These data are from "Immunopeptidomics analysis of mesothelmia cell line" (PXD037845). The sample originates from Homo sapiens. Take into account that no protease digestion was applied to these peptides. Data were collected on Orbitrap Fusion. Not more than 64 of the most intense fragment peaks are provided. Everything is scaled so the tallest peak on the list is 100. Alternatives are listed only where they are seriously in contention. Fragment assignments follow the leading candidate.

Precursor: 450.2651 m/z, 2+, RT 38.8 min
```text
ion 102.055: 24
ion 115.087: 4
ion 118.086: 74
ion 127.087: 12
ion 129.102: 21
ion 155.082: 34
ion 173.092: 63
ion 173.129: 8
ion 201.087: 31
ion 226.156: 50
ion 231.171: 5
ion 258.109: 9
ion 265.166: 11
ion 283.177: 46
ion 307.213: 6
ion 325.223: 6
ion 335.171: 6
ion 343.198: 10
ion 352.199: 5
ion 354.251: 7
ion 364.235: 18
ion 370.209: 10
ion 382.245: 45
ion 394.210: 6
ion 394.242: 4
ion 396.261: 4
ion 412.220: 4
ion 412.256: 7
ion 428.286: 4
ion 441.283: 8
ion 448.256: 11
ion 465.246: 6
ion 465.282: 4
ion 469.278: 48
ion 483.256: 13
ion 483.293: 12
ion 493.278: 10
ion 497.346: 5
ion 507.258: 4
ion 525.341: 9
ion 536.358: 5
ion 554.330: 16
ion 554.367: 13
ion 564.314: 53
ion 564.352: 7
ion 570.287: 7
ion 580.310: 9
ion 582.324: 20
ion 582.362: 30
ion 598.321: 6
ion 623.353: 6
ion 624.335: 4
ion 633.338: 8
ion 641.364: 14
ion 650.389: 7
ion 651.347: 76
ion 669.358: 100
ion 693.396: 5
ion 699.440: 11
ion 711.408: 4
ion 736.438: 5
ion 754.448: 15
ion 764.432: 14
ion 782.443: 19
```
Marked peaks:
y1: 118.09
y2: 231.17
y7: 699.44
b2: 201.09
b3: 258.11
b5: 483.26
b6: 582.32
b7: 669.36
b8: 782.44
b5-H2O: 465.25
b6-H2O: 564.31
b7-H2O: 651.35
b8-H2O: 764.43
a2: 173.09
a6: 554.33
a7: 641.36
a8: 754.45
internal GP-CO: 127.09
internal GP: 155.08
internal PK: 226.16
internal GPK: 283.18
internal PKV: 325.22
internal GPKV: 382.25
internal EGPK: 412.22
internal PKVS: 412.26
internal KVSI: 428.29
internal PKVSI: 525.34
imm(E): 102.06
Rank 1: AEGPKVSIV
Match probability: 99%
Precursor error: +3.6 ppm; Explained intensity: 70%; Bonds covered: 6 of 8; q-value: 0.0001; Species: Homo sapiens; Measured neutral mass: 898.516 Da; Order taken from the database: A1-E2, P4-K5